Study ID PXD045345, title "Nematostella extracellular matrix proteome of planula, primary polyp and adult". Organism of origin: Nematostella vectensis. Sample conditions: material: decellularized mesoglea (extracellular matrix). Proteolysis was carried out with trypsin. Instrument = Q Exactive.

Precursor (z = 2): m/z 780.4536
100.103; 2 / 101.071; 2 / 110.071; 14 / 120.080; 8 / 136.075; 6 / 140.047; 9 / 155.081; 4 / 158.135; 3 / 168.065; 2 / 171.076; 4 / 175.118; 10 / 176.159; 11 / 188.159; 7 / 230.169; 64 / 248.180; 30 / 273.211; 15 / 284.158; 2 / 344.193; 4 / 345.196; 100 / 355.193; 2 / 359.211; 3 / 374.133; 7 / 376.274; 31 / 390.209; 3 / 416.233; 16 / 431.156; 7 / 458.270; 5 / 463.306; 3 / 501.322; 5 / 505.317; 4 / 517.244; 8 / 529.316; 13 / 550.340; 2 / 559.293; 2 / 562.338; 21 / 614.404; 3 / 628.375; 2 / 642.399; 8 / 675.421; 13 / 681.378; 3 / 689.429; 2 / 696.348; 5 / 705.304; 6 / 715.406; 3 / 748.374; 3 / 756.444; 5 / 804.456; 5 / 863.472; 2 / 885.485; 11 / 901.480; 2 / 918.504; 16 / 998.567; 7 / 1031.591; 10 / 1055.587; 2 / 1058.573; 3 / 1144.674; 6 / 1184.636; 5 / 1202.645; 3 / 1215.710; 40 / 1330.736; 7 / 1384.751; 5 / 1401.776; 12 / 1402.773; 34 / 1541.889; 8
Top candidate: [TMT6plex]-DAIINELGEK[TMT6plex] (99%)
Modified residues: a TMT 6/10/11-plex tag on the N-terminus and a TMT 6/10/11-plex tag on K10; Chemical formula: C63[13C]8H120N14[15N]2O22; Calculated mass: 1558.8972 Da; Share of listed intensity explained: 59%; Cleavages seen: 9 of 9; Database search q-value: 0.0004; Measured neutral mass: 1558.893 Da
Annotated peaks:
mz,ion
230.169,intact tag
345.196,b1
376.274,y1
416.233,b2
501.322,a3
505.317,y2
529.316,b3
562.338,y3
614.404,a4
642.399,b4
675.421,y4
756.444,b5
804.456,y5
885.485,b6
901.480,y6-NH3
918.504,y6
998.567,b7
1031.591,y7
1055.587,b8
1144.674,y8
1184.636,b9
1215.710,y9